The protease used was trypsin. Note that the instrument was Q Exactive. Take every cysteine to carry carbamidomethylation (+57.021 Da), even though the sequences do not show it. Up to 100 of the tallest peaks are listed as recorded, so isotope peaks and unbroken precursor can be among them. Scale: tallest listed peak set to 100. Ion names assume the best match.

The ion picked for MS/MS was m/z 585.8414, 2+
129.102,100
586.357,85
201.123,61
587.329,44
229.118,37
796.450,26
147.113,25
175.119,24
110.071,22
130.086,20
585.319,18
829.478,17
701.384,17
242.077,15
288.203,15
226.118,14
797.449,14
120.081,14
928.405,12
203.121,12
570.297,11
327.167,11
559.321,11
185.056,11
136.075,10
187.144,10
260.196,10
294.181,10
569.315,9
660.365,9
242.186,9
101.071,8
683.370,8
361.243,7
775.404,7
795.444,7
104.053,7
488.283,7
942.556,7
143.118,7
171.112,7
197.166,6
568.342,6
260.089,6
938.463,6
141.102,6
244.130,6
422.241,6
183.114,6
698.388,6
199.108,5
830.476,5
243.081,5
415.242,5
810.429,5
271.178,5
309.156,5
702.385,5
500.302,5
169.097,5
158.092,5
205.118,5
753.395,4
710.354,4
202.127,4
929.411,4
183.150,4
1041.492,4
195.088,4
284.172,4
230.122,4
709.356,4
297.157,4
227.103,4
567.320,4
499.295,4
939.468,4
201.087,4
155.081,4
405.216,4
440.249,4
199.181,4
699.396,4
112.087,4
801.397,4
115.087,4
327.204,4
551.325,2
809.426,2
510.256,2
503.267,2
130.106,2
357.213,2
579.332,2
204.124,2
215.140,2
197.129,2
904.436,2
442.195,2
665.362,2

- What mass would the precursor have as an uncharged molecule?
  Neutral mass: 1169.668 Da; formula: (m/z − 1.00728) × 2.

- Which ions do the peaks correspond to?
  101.071	Q immonium
129.102	y1-H2O
130.086	y1-NH3
130.106	y1-H2O isotope
147.113	y1
201.123	a2
202.127	a2 isotope
229.118	b2
230.122	b2 isotope
242.186	y2-H2O
260.196	y2
309.156	PQT-H2O internal
327.167	PQT internal
357.213	IKD internal
361.243	y3
415.242	y7^2+
440.249	PQTL internal
442.195	DPQT internal
567.320	b5-H2O
568.342	y5-H2O
683.370	y6-H2O
701.384	y6
702.385	y6 isotope
810.429	b7
829.478	y7
830.476	y7 isotope
942.556	y8

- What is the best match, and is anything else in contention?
  DLIKDPQTLK
Certainty: 0.99